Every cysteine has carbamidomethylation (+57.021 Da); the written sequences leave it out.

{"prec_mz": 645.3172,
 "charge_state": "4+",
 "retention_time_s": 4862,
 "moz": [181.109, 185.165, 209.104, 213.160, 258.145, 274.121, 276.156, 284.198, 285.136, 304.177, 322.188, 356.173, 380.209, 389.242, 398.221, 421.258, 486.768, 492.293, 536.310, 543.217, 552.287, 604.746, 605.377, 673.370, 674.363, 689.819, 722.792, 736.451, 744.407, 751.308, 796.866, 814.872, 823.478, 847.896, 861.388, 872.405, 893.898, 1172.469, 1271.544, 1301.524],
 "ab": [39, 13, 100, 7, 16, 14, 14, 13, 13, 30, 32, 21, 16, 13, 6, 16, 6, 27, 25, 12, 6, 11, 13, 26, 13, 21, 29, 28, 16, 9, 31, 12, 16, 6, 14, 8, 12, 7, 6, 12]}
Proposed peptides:
1. HAIVAITEHMCDVDELAHFIEK [99%]
Modifications: only the fixed ones
Elemental formula: C113H176N30O35S2
Error: +1.6 ppm
Matched intensity: 72%
Residues whose order the peaks leave open: H1-A2, T7-E8, C11-D12, V13-D14, E21-K22
Assigned peaks: 181.109 a2, 185.165 internal IV-CO, 209.104 b2, 213.160 internal IV, 258.145 y2-H2O, 276.156 y2, 284.198 internal AIV, 285.136 internal HF, 304.177 b3-H2O, 322.188 b3, 356.173 internal AHF, 389.242 y3, 398.221 internal HFI, 421.258 b4, 486.768 b9(2+), 492.293 b5, 536.310 y4, 552.287 b10(2+), 605.377 b6, 673.370 y5, 689.819 b12(2+), 744.407 y6, 796.866 b14(2+), 861.388 b15(2+), 872.405 y14(2+)

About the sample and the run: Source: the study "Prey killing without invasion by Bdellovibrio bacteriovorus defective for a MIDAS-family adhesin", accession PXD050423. Experimental condition: organism: Escherichia coli prey with Bdellovibrio bacteriovorus predator; strain: B. bacteriovorus HD100 Δbd0875 on E. coli S17-1; material: empty bdelloplasts enriched by Percoll gradient; genotype: predator deletion of bd0875 (MIDAS adhesin). The protease used was trypsin. MS instrument: Q Exactive | fragmentation: HCD.